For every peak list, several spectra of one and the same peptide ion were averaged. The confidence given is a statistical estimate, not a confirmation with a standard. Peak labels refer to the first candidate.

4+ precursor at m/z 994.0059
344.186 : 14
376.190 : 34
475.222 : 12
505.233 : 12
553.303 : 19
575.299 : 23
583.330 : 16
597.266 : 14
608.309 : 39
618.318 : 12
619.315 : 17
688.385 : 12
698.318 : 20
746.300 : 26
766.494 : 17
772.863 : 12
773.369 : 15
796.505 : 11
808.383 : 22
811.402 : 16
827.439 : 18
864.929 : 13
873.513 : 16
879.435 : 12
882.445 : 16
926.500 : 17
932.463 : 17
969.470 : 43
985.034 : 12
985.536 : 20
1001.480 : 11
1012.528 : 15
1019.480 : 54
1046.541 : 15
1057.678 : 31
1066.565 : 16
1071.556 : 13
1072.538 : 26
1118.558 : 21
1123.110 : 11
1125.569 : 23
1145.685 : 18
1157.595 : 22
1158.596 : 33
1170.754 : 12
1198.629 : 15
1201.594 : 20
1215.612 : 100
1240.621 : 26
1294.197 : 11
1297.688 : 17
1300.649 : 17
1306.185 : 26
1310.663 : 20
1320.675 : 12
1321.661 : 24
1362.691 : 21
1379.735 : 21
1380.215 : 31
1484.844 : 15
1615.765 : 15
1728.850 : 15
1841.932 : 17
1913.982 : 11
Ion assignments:
575.299 y4
608.309 y10(2+)
688.385 y5
772.863 b13(2+)
773.369 b13(2+) 13C
808.383 b14(2+)
864.929 b15(2+)
932.463 y7
985.536 b26(3+)
1001.480 y8-H2O
1019.480 y8
1066.565 y18(2+)
1071.556 b19(2+)
1072.538 b9
1118.558 y9
1123.110 y19(2+)
1201.594 b10
1215.612 y10
1240.621 b22-H2O(2+)
1297.688 b23-NH3(2+)
1300.649 b11
1306.185 b23(2+)
1362.691 y11
1379.735 b24(2+)
1380.215 b24(2+) 13C
1615.765 b14
1728.850 b15
1841.932 b16
1913.982 b33(2+)
Ranking: {"FFNEVNHAIEVDEALLAQTLDKLFPVSDEINWQK": "90%"}
Formula: C182H274N44O56
Calculated monoisotopic mass: 3971.9945 Da
Bonds covered: 16 of 33
From protein: RecBCD enzyme subunit RecD (recD, P04993)
Protein's organism: Escherichia coli

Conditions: The sample analysed here came from Escherichia coli. The technique used to fragment the peptides was HCD.